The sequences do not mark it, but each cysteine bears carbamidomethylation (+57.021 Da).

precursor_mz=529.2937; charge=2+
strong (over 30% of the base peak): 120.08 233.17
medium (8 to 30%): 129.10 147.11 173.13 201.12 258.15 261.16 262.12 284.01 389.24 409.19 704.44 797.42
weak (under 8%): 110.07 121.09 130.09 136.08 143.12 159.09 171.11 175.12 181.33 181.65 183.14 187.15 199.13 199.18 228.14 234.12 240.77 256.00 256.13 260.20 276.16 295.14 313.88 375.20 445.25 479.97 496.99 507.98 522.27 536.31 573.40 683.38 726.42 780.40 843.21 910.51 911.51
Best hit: FLNFFLEK
Probability: 99%
Modifications: none; Chemical formula: C54H76N10O12; Calculated monoisotopic mass: 1056.5644 Da; Error: +8.0 ppm; Backbone bonds with an ion: 7 of 7; Protein's organism: Homo sapiens; Neutral mass: 1056.573 Da; Order not fixed by the main ion series: none
Assigned peaks:
imm. F	120.08
y1-H2O	129.10
y1-NH3	130.09
y1	147.11
internal LN	228.14
a2	233.17
internal NF-CO	234.12
y2-H2O	258.15
b2	261.16
internal NF	262.12
y2	276.16
internal FF	295.14
b3	375.20
y3	389.24
internal NFF	409.19
b4	522.27
y4	536.31
y5	683.38
y6-NH3	780.40
y6	797.42
y7	910.51
y7 M+1	911.51

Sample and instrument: The sample is from Homo sapiens. The peptides come from proteins digested with trypsin. Note that fragmentation was by HCD.